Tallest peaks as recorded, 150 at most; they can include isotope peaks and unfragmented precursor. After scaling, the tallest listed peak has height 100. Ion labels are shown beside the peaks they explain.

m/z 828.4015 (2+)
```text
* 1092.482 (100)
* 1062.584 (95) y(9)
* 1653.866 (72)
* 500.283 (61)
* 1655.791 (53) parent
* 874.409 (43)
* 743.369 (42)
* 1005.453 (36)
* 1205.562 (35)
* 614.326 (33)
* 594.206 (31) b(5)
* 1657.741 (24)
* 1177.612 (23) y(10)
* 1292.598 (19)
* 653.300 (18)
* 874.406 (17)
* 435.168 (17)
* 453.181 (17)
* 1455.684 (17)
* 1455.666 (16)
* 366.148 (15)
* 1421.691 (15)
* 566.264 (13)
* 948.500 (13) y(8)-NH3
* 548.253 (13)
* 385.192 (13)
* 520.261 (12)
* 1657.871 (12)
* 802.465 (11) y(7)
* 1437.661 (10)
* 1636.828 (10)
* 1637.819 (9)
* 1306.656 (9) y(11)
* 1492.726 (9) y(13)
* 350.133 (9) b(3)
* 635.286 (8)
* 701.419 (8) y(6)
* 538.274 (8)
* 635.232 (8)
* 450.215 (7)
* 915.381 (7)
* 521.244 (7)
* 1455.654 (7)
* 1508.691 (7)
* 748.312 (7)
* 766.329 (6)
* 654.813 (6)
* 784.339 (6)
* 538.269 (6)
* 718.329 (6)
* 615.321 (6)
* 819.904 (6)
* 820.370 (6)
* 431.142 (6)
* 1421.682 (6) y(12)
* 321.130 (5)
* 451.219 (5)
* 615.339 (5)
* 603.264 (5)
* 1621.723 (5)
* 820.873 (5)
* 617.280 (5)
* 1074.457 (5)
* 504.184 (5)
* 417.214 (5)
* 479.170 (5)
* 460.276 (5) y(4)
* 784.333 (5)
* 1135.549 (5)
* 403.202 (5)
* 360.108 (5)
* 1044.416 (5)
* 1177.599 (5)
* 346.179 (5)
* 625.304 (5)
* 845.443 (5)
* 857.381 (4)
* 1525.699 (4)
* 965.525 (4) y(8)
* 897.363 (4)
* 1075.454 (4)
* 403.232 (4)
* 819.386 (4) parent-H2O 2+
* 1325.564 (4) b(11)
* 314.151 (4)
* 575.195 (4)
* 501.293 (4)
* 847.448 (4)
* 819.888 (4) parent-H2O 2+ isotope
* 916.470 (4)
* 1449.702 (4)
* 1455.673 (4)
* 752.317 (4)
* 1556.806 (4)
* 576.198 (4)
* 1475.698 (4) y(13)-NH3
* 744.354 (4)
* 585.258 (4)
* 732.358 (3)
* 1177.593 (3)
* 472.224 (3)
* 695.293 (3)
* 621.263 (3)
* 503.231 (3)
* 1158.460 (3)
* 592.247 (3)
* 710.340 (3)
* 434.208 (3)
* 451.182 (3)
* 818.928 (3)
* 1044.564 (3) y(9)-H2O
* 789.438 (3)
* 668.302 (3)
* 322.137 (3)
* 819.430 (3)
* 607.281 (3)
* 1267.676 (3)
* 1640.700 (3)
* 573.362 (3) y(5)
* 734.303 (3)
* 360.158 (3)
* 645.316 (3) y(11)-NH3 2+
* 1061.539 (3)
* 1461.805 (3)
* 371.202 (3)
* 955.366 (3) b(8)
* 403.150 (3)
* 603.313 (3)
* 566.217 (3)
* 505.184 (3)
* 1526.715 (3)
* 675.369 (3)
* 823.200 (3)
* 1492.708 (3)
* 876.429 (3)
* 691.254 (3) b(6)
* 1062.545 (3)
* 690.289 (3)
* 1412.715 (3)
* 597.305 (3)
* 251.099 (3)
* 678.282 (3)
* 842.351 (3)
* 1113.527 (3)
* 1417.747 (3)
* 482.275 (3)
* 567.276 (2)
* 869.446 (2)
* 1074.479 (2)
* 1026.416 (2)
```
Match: YADEDPYTQLEIAK
Match probability: 0.99
Intensity explained: 22% | Bonds covered: 11 of 13 | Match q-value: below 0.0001 | Neutral mass: 1654.788 Da
Likely interfering peptide: MAYSLSMMENPQQK [z=2] - b(3) = 366.15, y(3) = 403.23, b(4) = 453.18, y(4) = 500.28, b(5) = 566.26, y(5) = 614.33, b(6) = 653.30, y(6) = 743.37, b(7) = 784.34, y(7) = 874.41, b(8) = 915.38, y(8) = 1005.45, b(9) = 1044.42, y(9) = 1092.48, b(10) = 1158.46, y(10) = 1205.56, y(11) = 1292.60, y(12) = 1455.67

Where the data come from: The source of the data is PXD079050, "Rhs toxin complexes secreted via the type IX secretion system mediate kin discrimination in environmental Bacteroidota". Source species: Chryseobacterium nematophagum. Sample conditions: material: culture supernatant (secreted proteins); time: overnight culture; extract: TCA precipitation. Peptides were generated by digestion with trypsin. MS instrument: timsTOF HT.